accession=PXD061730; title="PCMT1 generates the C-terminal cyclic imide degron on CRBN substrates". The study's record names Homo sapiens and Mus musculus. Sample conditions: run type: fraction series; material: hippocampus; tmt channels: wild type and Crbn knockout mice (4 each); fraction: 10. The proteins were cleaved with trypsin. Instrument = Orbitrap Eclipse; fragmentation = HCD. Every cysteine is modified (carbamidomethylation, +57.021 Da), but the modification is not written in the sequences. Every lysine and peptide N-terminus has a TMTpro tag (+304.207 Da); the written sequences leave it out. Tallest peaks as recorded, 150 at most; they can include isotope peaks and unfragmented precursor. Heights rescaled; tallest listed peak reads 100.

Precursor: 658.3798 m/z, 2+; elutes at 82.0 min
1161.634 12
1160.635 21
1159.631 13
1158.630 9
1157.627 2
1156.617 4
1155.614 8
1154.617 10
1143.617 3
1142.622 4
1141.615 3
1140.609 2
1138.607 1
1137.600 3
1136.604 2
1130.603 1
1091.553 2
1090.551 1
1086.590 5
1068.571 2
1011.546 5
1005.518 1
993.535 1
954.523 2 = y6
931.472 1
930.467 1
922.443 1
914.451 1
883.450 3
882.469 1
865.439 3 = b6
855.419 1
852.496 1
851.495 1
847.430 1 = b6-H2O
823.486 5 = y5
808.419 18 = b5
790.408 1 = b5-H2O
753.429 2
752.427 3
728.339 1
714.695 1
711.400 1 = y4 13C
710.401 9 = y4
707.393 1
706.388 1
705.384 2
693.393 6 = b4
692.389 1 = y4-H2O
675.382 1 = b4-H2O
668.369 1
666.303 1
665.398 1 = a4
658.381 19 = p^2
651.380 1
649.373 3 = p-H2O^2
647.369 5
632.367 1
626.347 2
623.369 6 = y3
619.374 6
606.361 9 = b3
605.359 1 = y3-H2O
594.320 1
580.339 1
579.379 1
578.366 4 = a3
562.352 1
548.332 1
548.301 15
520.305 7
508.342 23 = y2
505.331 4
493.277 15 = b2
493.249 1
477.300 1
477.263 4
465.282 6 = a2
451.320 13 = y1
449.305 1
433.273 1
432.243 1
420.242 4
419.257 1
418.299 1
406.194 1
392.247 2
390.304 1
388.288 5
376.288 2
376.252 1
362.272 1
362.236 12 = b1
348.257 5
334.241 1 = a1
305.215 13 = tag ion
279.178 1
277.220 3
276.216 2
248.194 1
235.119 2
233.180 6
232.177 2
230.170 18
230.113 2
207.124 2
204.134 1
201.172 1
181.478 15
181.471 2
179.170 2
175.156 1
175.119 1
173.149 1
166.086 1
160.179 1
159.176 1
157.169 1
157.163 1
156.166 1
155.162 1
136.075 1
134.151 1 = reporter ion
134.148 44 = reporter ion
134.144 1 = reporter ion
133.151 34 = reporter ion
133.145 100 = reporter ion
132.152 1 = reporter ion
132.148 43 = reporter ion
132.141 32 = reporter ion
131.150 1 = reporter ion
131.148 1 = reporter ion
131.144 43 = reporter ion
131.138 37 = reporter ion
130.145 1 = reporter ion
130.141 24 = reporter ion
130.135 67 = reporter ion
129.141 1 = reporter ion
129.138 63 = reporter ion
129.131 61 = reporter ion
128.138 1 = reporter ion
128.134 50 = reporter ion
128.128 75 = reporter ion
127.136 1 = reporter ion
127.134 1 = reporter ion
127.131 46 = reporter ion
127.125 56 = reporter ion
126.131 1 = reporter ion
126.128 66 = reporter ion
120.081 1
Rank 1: GMLSDGK
Est. probability: 99%
Alternatives: none
PTMs: only the fixed ones
Theoretical neutral mass: 1314.7463 Da
Error: -0.9 ppm
Matched intensity: 78%
Backbone bonds with an ion: 6 of 6
Protein match: Peptidyl-prolyl cis-trans isomerase FKBP5 (Fkbp5, Q64378)
Location: 59-65
Species: Mus musculus
Observed mass: 1314.745 Da
Residues the ladder does not order: none